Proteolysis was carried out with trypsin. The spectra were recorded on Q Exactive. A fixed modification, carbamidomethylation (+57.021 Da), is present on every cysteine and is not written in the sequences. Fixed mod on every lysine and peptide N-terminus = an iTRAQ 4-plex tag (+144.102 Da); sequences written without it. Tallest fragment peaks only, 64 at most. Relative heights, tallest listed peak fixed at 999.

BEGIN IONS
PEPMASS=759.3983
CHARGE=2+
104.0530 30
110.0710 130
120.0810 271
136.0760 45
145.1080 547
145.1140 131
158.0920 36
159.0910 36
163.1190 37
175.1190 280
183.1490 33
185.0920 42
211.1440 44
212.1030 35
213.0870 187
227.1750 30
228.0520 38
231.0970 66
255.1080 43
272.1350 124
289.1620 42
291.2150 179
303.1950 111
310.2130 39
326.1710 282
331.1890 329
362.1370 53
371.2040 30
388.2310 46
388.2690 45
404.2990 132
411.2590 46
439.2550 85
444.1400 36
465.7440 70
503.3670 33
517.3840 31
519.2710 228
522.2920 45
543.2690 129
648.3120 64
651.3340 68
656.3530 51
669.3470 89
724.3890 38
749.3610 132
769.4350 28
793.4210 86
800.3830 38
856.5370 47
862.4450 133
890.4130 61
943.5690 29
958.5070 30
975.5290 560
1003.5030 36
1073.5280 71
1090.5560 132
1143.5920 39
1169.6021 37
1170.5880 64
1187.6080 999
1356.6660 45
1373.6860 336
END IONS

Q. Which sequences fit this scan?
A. WPDLLTEMVNR
Certainty: 0.99

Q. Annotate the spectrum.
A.
y1 175.1190
y2 289.1620
y3 388.2310
y4 519.2710
y5 648.3120
y6 749.3610
y7 862.4450
y8 975.5290
y9 1090.5560
y10 1187.6080
b1 331.1890
b3 543.2690
b4 656.3530
b5 769.4350
y1-NH3 158.0920
y2-NH3 272.1350
y3-NH3 371.2040
y8-NH3 958.5070
y9-NH3 1073.5280
y10-H2O 1169.6021
y10-NH3 1170.5880
a1 303.1950
int PD-CO 185.0920
int PD 213.0870
int LL 227.1750
int TE 231.0970
int PDL 326.1710
int TEM 362.1370
int PDLL 439.2550
int PDLLTE 669.3470
imm. M 104.0530
imm. W 159.0910
cleaved tag 145.1080